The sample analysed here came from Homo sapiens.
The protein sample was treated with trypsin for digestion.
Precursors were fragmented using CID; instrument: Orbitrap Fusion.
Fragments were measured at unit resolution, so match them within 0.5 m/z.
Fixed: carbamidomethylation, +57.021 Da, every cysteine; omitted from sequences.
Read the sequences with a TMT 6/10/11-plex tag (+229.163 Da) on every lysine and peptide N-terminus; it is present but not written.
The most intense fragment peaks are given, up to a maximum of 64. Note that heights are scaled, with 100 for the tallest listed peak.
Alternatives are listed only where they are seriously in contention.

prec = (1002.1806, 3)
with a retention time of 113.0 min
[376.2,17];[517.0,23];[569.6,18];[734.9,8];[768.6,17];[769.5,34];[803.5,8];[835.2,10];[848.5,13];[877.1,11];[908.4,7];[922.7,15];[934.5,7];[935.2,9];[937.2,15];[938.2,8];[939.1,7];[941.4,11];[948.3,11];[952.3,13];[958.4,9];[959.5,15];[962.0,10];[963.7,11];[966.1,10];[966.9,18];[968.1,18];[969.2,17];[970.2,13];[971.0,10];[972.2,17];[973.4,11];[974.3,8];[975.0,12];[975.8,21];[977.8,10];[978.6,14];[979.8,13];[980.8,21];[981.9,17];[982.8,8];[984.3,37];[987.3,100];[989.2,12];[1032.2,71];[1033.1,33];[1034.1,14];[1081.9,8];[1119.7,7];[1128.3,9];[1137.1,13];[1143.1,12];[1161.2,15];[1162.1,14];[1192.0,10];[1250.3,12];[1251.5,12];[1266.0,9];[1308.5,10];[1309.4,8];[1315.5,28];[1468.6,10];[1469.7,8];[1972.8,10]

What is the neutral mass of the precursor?
A neutral mass of 3003.520 Da follows from (m/z − 1.00728) × 3.

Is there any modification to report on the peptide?
Yes: oxidation on M20.

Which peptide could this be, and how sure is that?
HEQLTVAEITNACFEPANQM(ox)VK
Match confidence: 0.95

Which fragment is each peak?
  987.3 b15++
  1032.2 y7
  1033.1 y7 13C
  1315.5 b21++
  768.6 b12++
  937.2 b6
  1161.2 y8
  922.7 b14++
  848.5 b13++
  1250.3 b9
  1468.6 y10
  1192.0 b19++
  977.8 b15-H2O++
  1972.8 b15
  1308.5 y9
  935.2 y6
  1128.3 b18++
  734.9 y10++
  1309.4 y9 13C
  1469.7 y10 13C
  938.2 b6 13C
  934.5 y14++

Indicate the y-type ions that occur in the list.
y6, y7, y8, y9, y10 and y14.